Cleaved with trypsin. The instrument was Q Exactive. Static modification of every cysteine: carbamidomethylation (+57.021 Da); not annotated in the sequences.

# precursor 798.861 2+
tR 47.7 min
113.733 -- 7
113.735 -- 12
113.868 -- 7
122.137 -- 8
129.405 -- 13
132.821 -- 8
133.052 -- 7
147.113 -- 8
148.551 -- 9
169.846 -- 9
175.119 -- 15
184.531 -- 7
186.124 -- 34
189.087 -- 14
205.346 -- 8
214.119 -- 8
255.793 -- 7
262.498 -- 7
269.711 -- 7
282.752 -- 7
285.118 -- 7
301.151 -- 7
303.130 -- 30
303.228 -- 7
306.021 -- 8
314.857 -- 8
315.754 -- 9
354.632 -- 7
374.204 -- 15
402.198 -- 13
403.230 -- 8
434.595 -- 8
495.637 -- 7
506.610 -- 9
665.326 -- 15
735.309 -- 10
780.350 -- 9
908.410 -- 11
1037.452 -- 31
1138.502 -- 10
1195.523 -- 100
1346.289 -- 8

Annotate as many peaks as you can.
175.119 is y1, 186.124 is int NV-CO, 189.087 is b2, 214.119 is int NV, 285.118 is b3-H2O, 301.151 is int SNV, 303.130 is b3, 374.204 is a4, 402.198 is b4, 403.230 is y3, 665.326 is y5, 780.350 is y6, 908.410 is y7, 1037.452 is y8, 1138.502 is y9, 1195.523 is y10

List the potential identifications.
TSNVGTEQDFDVER
Match confidence: 99%

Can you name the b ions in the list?
b2, b3 and b4.

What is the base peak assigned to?
Assignment for m/z 1195.523: y10, i.e. the last 10 residues (GTEQDFDVER), charge 1+.

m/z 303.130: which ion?
At m/z 303.130: b3, corresponding to the first 3 residues (TSN), charge 1+.

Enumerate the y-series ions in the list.
y1, y3, y5, y6, y7, y8, y9 and y10.